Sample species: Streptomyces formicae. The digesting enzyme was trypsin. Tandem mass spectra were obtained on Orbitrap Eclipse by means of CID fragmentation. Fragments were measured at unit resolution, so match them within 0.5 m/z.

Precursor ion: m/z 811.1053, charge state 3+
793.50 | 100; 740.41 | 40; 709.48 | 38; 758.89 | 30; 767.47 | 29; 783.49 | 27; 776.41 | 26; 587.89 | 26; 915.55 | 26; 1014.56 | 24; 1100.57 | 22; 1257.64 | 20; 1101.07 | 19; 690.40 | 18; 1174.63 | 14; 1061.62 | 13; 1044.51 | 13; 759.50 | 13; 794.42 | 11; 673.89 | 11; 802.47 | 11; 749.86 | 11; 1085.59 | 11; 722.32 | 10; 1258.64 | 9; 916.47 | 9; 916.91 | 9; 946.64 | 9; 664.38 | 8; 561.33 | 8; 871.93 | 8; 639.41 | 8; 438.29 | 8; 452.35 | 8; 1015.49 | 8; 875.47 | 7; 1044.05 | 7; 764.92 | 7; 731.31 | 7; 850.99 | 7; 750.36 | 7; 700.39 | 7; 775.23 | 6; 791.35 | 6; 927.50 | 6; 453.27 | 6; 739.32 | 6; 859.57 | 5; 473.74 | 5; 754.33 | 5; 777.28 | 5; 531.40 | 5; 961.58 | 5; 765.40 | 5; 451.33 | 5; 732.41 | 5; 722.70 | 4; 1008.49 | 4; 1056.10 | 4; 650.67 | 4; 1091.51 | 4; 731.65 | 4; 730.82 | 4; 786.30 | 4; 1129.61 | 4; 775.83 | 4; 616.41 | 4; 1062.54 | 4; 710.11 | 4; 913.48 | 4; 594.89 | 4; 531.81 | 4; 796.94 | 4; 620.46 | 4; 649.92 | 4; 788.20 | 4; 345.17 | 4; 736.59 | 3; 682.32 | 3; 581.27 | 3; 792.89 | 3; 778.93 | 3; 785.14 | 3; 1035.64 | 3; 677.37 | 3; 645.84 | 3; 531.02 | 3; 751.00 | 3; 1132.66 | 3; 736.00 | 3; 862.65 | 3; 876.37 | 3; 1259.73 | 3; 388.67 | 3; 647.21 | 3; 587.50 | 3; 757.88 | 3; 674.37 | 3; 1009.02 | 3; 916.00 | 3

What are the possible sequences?
(tmtpro)-DLSGVVADIDGAVLADAEALGR
Posterior probability: 0.99

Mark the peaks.
y(3) (345.17), b(9)²⁺ (587.89), y(6) (616.41), b(11)²⁺ (673.89), b(4) (677.37), b(12)²⁺ (709.48), y(7) (731.31), b(13)-H2O²⁺ (749.86), b(13)²⁺ (758.89), b(5) (776.41), b(5)+i (777.28), y(16)²⁺ (778.93), y(8) (802.47), b(6) (875.47), b(6)+i (876.37), y(9) (915.55), b(7) (946.64), y(10) (1014.56), y(10)+i (1015.49), b(19)²⁺ or b(8)-NH3 (1044.51), b(8) (1061.62), b(8)+i (1062.54), y(11) (1085.59), b(20)²⁺ (1100.57), b(9) (1174.63), y(13) (1257.64), y(13)+i (1258.64)

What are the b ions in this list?
b4, b5, b6, b7, b8, b9, b11, b12, b13 and b20.

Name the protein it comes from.
2-hydroxyhepta-2,4-diene-1,7-dioate isomerase (KY5_3012c, A0A291Q8A1), residues 25 to 46.